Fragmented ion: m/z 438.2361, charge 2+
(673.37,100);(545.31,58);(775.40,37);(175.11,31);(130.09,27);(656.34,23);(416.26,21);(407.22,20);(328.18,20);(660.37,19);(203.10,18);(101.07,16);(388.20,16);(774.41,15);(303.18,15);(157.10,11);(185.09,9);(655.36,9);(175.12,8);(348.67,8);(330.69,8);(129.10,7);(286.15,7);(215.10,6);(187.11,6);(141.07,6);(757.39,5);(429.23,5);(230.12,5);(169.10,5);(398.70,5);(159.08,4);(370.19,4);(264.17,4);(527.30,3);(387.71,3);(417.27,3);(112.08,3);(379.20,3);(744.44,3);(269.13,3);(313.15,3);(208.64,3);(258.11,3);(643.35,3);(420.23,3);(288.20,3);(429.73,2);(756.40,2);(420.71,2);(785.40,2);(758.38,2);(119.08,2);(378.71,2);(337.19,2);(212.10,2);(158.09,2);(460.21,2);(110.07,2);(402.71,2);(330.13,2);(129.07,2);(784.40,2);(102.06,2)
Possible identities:
  TTQEIQR | near certain
Mods: none
Elemental formula: C35H62N12O14
Error: +7.8 ppm
Explained intensity: 58%
Bonds covered: 5 of 6
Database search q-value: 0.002
Specificity: one end was not made by the enzyme
Labelled peaks: {"303.18": "y2", "545.31": "y4", "673.37": "y5", "337.19": "y5++", "774.41": "y6", "387.71": "y6++", "203.10": "b2", "460.21": "b4", "158.09": "y1-NH3", "286.15": "y2-NH3", "527.30": "y4-H2O", "655.36": "y5-H2O", "656.34": "y5-NH3", "328.18": "y5-H2O++", "756.40": "y6-H2O", "757.39": "y6-NH3", "378.71": "y6-H2O++", "379.20": "y6-NH3++", "185.09": "b2-H2O", "313.15": "b3-H2O", "175.11": "a2", "429.23": "p-H2O++", "429.73": "p-NH3++", "212.10": "int(TQ-H2O)", "230.12": "int(TQ)", "258.11": "int(QE)", "101.07": "immonium Q", "102.06": "immonium E"}

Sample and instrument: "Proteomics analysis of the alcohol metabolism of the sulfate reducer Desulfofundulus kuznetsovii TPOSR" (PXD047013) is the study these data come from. Material from Desulfofundulus sp. TPOSR was analysed. Sample details: strain: TPOSR (DSM 110707); genome: GCF_011393055.1; material: cells; treatment: methanol (20 mM) as electron donor; time: mid-exponential phase. Cleaved with trypsin. Setup: Orbitrap Exploris 480, HCD.